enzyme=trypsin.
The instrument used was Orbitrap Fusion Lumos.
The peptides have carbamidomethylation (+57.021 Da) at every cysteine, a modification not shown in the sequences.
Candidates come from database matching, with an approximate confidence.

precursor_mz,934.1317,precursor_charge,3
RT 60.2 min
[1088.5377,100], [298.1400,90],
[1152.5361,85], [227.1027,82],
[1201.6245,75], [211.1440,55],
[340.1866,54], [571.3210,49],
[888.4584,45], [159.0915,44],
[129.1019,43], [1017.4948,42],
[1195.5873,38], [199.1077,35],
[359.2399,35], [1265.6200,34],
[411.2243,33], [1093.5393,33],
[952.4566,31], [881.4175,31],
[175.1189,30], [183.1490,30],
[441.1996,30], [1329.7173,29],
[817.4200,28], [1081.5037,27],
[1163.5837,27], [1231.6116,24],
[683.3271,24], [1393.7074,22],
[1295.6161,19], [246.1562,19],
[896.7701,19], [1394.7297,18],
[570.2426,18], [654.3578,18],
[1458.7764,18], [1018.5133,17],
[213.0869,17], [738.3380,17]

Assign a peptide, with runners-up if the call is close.
LPEAPDLDELWQKIAEAYM(+15.99)PDAIR
Reliability: secure, 99%

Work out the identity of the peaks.
imm W = 159.09, y1 = 175.12, a2 = 183.15, internal-PE-CO = 199.11, b2 = 211.14, internal-PD = 213.09, internal-PE = 227.10, internal-PEA = 298.14, b3 = 340.19, y3 = 359.24, b4 = 411.22, internal-PDLD = 441.20, internal-PDLDE = 570.24, y5 = 571.32, y6-CH4SO = 654.36, internal-PDLDEL = 683.33, y7-CH4SO = 817.42, y7 = 881.42, y8-CH4SO = 888.46, y8 = 952.46, y9-CH4SO = 1017.49, y9 = 1081.50, y10-CH4SO = 1088.54, b10 = 1093.54, y10 = 1152.54, y20-CH4SO++ = 1163.58, y20++ = 1195.59, y11-CH4SO = 1201.62, y11 = 1265.62, y22++ = 1295.62, y12-CH4SO = 1329.72, y12 = 1393.71

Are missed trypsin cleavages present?
Yes: after K13 (1 in all).

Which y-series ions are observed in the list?
y1, y3, y5, y7, y8, y9, y10, y11, y12, y20 and y22.